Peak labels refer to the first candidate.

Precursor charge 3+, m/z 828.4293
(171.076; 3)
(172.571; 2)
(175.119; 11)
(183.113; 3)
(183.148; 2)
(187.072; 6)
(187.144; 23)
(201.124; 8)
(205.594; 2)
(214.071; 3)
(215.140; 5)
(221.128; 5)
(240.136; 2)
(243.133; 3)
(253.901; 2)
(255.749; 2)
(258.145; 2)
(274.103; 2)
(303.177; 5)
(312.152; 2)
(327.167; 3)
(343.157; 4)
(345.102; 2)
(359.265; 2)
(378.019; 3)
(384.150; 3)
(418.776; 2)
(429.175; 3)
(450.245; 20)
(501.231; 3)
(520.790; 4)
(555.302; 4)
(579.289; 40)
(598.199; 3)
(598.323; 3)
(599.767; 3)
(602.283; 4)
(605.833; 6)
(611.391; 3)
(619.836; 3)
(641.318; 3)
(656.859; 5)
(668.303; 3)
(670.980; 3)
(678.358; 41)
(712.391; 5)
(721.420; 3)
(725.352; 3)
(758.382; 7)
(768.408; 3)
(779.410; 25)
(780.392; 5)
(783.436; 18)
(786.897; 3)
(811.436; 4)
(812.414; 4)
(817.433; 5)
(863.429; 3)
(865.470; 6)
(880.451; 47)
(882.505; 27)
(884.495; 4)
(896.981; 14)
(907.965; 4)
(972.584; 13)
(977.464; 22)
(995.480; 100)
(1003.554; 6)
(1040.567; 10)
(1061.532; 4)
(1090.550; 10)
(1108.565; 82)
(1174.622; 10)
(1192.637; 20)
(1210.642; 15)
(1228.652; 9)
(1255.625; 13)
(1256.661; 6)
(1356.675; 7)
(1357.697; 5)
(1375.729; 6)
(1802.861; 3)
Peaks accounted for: 175.119: y(1) +R, 303.177: y(2) +Q, 450.245: y(3) +F, 579.289: y(4) +E, 678.358: y(5) +V, 779.410: y(6) +T, 880.451: y(7) +T, 995.480: y(8) +D, 1108.565: y(9) +L, 1255.625: y(10) +F, 1356.675: y(11) +T, 712.391: b(6), 783.436: b(7) +A, 882.505: b(8) +V, 1040.567: b(10) +GT, 520.790: b(10) 2+, 1228.652: b(12) +ST, 1375.729: b(13) +F, 863.429: y(7)-NH3, 977.464: y(8)-H2O, 1090.550: y(9)-H2O, 865.470: b(8)-NH3, 555.302: b(11)-H2O 2+, 1210.642: b(12)-H2O, 1357.697: b(13)-H2O, 183.113: int TV-H2O, 201.124: int TV, 240.136: int VGT-H2O, 258.145: int VGT, 429.175: int DNQA
Sequence: KILDNQAVGTSTFLDTTVEFQR
Certainty: high
Mass error: -1.7 ppm
Matched intensity: 69%
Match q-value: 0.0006
Precursor neutral mass: 2482.266 Da
Stretches of unproven order: K1-Q6, G9-T10

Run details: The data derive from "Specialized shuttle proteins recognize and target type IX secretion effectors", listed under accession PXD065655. Derived from Flavobacterium johnsoniae. Recorded for this sample: strain: CJ1827 (streptomycin-resistant derivative of ATCC 17061); material: cell lysate; medium: Casitone Yeast Extract (CYE); extract: anti-GFP co-immunoprecipitation after DSSO cross-linking. enzyme=trypsin. Acquisition instrument: Q Exactive Plus. Note that fragments of known charge are reported as if singly charged.